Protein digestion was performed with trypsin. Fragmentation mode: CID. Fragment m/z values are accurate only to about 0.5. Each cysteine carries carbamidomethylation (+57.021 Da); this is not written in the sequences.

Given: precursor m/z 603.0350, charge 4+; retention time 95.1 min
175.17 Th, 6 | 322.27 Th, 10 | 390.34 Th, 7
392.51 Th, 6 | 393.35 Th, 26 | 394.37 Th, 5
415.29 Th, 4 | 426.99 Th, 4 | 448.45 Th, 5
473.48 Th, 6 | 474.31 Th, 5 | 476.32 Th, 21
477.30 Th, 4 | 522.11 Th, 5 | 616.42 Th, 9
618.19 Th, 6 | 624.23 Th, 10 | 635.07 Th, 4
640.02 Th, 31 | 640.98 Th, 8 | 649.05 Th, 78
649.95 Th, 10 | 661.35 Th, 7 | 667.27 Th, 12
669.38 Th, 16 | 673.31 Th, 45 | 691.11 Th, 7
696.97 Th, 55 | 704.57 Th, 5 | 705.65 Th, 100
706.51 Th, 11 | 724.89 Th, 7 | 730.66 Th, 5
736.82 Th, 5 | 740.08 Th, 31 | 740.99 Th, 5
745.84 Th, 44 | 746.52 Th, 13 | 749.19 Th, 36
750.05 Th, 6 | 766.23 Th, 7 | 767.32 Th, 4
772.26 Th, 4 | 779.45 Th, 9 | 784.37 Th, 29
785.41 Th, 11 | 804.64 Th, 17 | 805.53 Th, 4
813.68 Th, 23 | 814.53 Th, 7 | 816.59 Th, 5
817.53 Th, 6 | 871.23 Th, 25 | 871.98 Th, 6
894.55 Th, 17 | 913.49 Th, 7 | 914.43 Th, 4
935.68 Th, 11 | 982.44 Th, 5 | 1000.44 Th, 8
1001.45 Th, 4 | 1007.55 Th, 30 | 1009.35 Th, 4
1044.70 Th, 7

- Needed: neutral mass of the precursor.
  2408.111 Da. Working: subtract the proton mass 1.00728 from the m/z, then multiply by 4.

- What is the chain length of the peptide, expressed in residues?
  It has 21 residues.

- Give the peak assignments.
  y2: 322.27
y3: 393.35
y3 13C: 394.37
b17+++: 624.23
b12-H2O++: 640.02
b12++: 649.05
y5: 669.38
b18+++: 673.31
b13++: 705.65
b14-H2O++ or b20-H2O+++: 740.08
b20+++: 745.84
b14++: 749.19
y6: 784.37
y6 13C: 785.41
b15-H2O++: 804.64
b15++: 813.68
b16++: 871.23
b8-H2O: 894.55
y7: 913.49
y7 13C: 914.43
b17++: 935.68
y8-H2O: 982.44
y8: 1000.44
y8 13C: 1001.45
b19++: 1044.70

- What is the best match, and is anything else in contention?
  SDM(ox)THARPALTVLSEDEM(ox)AFR
Match probability: 0.99

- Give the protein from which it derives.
  Short/branched chain specific acyl-CoA dehydrogenase, mitochondrial (Bd1973, Q6MLN4, Bdellovibrio bacteriovorus), residues 2 to 22.

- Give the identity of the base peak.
  m/z 705.65: b13++, the first 13 residues (SDMTHARPALTVL), charge 2+.

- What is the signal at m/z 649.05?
  The peak at m/z 649.05 is assigned to b12++, which represents the first 12 residues (SDMTHARPALTV), charge 2+.